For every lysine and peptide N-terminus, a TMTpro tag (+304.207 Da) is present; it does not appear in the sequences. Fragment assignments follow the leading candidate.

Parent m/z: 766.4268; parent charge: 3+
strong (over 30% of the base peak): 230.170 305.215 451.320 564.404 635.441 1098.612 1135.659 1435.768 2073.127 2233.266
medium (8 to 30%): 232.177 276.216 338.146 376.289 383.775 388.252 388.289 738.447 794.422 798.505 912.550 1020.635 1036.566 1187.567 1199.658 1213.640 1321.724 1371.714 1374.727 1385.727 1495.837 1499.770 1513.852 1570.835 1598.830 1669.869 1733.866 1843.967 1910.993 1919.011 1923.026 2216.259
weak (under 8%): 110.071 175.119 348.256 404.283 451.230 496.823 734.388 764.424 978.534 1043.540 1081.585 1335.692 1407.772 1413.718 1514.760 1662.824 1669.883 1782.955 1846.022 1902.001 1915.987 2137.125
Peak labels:
y1: 451.32
y2: 564.40
y3: 635.44
y4: 798.51
y5: 912.55
y7: 1098.61
y8: 1213.64
y10: 1413.72
y11: 1846.02
b5: 1199.66
b7: 1385.73
b8: 1499.77
b9: 1662.82
b10: 1733.87
y7-NH3: 1081.59
b4-CH4SO: 1020.64
b5-CH4SO: 1135.66
b7-CH4SO: 1321.72
b8-CH4SO: 1435.77
b9-CH4SO: 1598.83
b10-CH4SO: 1669.87
b11-CH4SO: 1782.96
whole tag: 305.22
First choice: M[Oxidation]KAEDGENYAIK [99%]
Modified residues: oxidation on M1; Molecular formula: C82[13C]21H168N18[15N]6O31S; Calculated mass: 2296.2555 Da; Error: +1.3 ppm; Matched intensity: 52%; Bonds covered: 9 of 11; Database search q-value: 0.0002; Protein's organism: Mus musculus; Stretches of unproven order: A3-E4, G6-E7

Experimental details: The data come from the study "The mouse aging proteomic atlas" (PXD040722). Material from Mus musculus was analysed. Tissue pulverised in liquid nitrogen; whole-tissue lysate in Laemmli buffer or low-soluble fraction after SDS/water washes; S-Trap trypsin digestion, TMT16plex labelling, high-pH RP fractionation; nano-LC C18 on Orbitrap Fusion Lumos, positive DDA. The sample: strain: C57BL/6J; genotype: wild type; mixed in run: ages 6, 15, 24 and 30 months. enzyme=trypsin. Spectra were acquired on Orbitrap Fusion Lumos.